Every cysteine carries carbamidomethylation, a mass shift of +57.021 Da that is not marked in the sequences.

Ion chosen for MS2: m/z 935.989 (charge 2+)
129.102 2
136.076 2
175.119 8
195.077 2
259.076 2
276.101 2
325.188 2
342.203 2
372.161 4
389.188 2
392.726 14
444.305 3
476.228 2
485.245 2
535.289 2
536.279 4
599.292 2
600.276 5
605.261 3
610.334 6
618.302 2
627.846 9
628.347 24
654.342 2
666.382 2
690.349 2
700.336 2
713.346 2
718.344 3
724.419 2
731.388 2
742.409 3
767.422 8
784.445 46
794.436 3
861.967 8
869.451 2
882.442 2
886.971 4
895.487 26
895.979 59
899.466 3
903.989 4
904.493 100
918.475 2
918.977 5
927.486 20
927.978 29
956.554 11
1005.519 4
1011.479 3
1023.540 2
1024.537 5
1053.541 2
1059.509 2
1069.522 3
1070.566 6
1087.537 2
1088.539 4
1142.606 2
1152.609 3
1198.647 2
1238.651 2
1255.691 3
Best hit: QM(+15.99)LLDLLEDPNEIRR
Conf.: near certain
Chemical formula: C79H135N23O27S
Calculated monoisotopic mass: 1869.9618 Da
Cleavages seen: 7 of 14
From protein: Magnesium transporter (KIW84_057140, A0A9D4X523)
Protein's organism: Pisum sativum
Observed mass: 1869.963 Da
Residues the ladder does not order: Q1-M2, L4-D5, L6-E8, P10-E12, I13-R14
Interpreted peaks:
129.102 2 ?
136.076 2 ?
175.119 8 y1
195.077 2 ?
259.076 2 b2-NH3
276.101 2 b2
325.188 2 b3-CH4SO
342.203 2 int. LLD
372.161 4 b3-NH3
389.188 2 b3
392.726 14 ?
444.305 3 y3
476.228 2 ?
485.245 2 b4-NH3
535.289 2 ?
536.279 4 ?
599.292 2 b5-H2O
600.276 5 b5-NH3
605.261 3 ?
610.334 6 int. PNEIR
618.302 2 ?
627.846 9 y10²⁺
628.347 24 ?
654.342 2 ?
666.382 2 b6-CH4SO
690.349 2 ?
700.336 2 ?
713.346 2 b6-NH3
718.344 3 ?
724.419 2 ?
731.388 2 ?
742.409 3 ?
767.422 8 y6-NH3
784.445 46 y6
794.436 3 ?
861.967 8 ?
869.451 2 ?
882.442 2 y7-NH3
886.971 4 ?
895.487 26 ?
895.979 59 ?
899.466 3 y7
903.989 4 prec-CH4SO²⁺
904.493 100 ?
918.475 2 ?
918.977 5 ?
927.486 20 prec-NH3²⁺
927.978 29 ?
956.554 11 ?
1005.519 4 ?
1011.479 3 y8-NH3
1023.540 2 b9-CH4SO
1024.537 5 ?
1053.541 2 ?
1059.509 2 ?
1069.522 3 b9-H2O
1070.566 6 ?
1087.537 2 b9
1088.539 4 ?
1142.606 2 ?
1152.609 3 ?
1198.647 2 ?
1238.651 2 ?
1255.691 3 ?

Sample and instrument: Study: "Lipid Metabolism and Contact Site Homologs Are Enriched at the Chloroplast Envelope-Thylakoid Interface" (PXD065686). Sample from Lathyrus oleraceus. Sample conditions: material: chloroplast membrane fraction; extract: sucrose gradient membrane fraction, in-gel tryptic digest. Digestion enzyme: trypsin. Source instrument: Orbitrap Eclipse.